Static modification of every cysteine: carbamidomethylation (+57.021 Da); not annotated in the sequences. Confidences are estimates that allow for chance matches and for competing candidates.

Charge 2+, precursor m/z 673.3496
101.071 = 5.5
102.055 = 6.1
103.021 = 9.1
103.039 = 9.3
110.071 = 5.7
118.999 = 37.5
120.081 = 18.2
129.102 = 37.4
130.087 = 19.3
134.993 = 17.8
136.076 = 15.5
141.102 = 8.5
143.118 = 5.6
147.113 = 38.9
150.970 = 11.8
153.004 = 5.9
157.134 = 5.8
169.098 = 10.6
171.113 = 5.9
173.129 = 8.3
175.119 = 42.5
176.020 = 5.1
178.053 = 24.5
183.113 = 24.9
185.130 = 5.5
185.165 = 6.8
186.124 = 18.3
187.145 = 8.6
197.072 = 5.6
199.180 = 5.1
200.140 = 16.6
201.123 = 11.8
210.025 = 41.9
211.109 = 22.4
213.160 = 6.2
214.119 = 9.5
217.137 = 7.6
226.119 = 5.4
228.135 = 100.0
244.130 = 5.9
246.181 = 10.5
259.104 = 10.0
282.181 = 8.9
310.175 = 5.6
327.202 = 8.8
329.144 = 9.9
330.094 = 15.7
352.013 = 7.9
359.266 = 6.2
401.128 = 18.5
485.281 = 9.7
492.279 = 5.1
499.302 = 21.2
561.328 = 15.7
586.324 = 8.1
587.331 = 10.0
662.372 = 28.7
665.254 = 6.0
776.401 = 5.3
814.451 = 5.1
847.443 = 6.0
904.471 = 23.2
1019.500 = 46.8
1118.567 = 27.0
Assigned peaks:
- 147.113: y1+ +K
- 246.181: y2+ +V
- 359.266: y3+ +L
- 561.328: y5+ +SD
- 662.372: y6+ +T
- 904.471: y8+ +NQ
- 1019.500: y9+ +D
- 1118.567: y10+ +V
- 228.135: b2+ +LN
- 327.202: b3+ +V
- 129.102: y1-H2O+
- 130.087: y1-NH3+
- 211.109: b2-NH3+
- 310.175: b3-NH3+
- 200.140: a2+
- 329.144: int. NVD
- 101.071: Q immonium
Suggested sequence: LNVDNQTSDLVK
Confidence in the match: confident, 99%
Modified residues: none
Molecular formula: C56H96N16O22
Calculated monoisotopic mass: 1344.6885 Da
Share of listed intensity explained: 43%
Bonds covered: 8 of 11
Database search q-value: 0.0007
Termini: one end was not made by the enzyme
Order not fixed by the main ion series: L1-N2, N5-Q6, S8-D9

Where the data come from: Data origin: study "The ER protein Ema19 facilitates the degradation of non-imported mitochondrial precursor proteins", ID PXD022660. Species listed for the study: Chlamydomonas reinhardtii and Saccharomyces cerevisiae. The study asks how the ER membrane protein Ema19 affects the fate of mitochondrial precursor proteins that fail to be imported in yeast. The proteins underwent trypsin digestion. Instrument: Q Exactive HF. Where isotope peaks gave a fragment's charge, it was converted to its singly charged m/z.